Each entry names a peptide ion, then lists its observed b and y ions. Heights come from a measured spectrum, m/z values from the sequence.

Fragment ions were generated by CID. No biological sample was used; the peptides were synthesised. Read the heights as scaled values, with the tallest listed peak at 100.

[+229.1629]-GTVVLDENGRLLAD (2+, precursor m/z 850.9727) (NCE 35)
388.2393 9 b2
487.3078 14 b3
586.3762 20 b4
587.3511 9 y5
635.8513 23 b10 2+
644.3726 6 y6
692.3933 23 b11 2+
699.4603 23 b5
748.9354 46 b12 2+
758.4155 20 y7
784.4539 100 b13 2+
814.4872 60 b6
887.4581 40 y8
943.5298 20 b7
1002.4850 9 y9
1057.5728 6 b8
1114.5941 3 b9
1115.5691 14 y10
1214.6376 11 y11
1313.7059 6 y12

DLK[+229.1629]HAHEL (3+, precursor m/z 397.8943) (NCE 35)
132.1019 7 y1
229.1183 9 b2
261.1445 4 y2
293.6917 5 b3 2+
303.6534 27 y5 2+
362.2212 25 b4 2+
466.2692 100 b6 2+
469.2405 13 y4
482.2823 40 y6 2+
530.7905 64 b7 2+
586.3762 16 b3
606.2994 15 y5
794.4722 5 b5

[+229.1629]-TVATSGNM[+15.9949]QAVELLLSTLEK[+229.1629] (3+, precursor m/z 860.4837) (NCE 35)
376.2757 39 y1
430.2863 4 b2
501.3234 2 b3
505.3183 100 y2
602.3711 6 b4
618.4024 30 y3
689.4031 4 b5
719.4501 22 y4
722.9448 2 y11 2+
746.4246 4 b6
786.9741 4 y12 2+
806.4821 24 y5
917.5133 2 y14 2+
919.5662 7 y6
989.5400 2 y16 2+
1032.6503 4 y7
1040.0638 6 y17 2+
1075.5824 2 y18 2+
1135.5615 2 b9
1206.5986 2 b10
1305.6670 2 b11

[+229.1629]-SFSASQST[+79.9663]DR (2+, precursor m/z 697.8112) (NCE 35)
290.1459 100 y2
317.2022 13 b1
343.6289 4 y5 2+
387.1449 5 y6 2+
422.6635 2 y7 2+
464.2707 20 b2
466.1795 8 y8 2+
471.1599 9 y3
539.7137 8 y9 2+
551.3027 39 b3
558.1920 13 y4
622.3398 54 b4
686.2505 16 y5
709.3718 20 b5
773.2825 20 y6
837.4304 47 b6
844.3196 9 y7
924.4624 19 b7
931.3517 18 y8
1078.4200 12 y9
1105.4764 24 b8
1220.5034 69 b9

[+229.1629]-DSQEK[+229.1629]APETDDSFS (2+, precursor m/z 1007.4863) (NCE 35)
345.1971 10 b1
432.2292 2 b2
560.2878 3 b3
607.8427 2 b7 2+
671.2519 1 y6
672.3640 16 b8 2+
689.3303 7 b4
722.8878 5 b9 2+
780.4013 56 b10 2+
837.9148 100 b11 2+
881.4308 23 b12 2+
897.3472 13 y8
954.9650 26 b13 2+
968.3843 5 y9
1046.5883 12 b5
1117.6254 24 b6
1325.6422 7 y10
1343.7207 3 b8
1454.6848 2 y11
1669.7754 10 y13

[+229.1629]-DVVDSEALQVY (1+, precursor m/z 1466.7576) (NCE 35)
444.2656 3 b2
543.3340 5 b3
658.3609 36 b4
745.3929 6 b5
874.4355 25 b6
945.4727 44 b7
1058.5568 57 b8
1186.6154 98 b9
1285.6837 100 b10

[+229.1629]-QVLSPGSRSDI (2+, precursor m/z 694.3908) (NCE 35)
358.2288 11 b1
457.2972 10 b2
527.8140 9 b8 2+
570.3813 13 b3
571.3300 5 b9 2+
577.2940 1 y5
628.8434 100 b10 2+
634.3155 2 y6
657.4133 18 b4
731.3682 10 y7
811.4875 2 b6
818.4003 9 y8
898.5195 2 b7
931.4843 12 y9
1030.5527 10 y10
1141.6527 1 b9

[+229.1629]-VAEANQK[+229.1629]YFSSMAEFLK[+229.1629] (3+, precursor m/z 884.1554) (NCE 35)
329.2386 19 b1
376.2757 71 y1
400.2757 10 b2
489.3598 29 y2
527.7939 5 y7 2+
529.3184 29 b3
600.3555 57 b4
636.4282 57 y3
644.8441 5 y9 2+
681.8927 48 b8 2+
714.3984 29 b5
726.3757 5 y10 2+
755.4269 71 b9 2+
765.4708 33 y4
798.9429 38 b10 2+
836.5079 71 y5
842.4570 76 b6
905.0047 10 y11 2+
907.9792 19 b12 2+
943.4977 57 b13 2+
967.5484 29 y6
969.0340 14 y12 2+
1008.0190 100 b14 2+
1026.0554 29 y13 2+
1054.5804 43 y7
1061.5740 48 y14 2+
1081.5532 62 b15 2+
1126.0953 29 y15 2+
1138.0953 29 b16 2+
1141.6124 38 y8
1161.6139 76 y16 2+
1199.7148 5 b7
1288.6809 19 y9
1451.7443 19 y10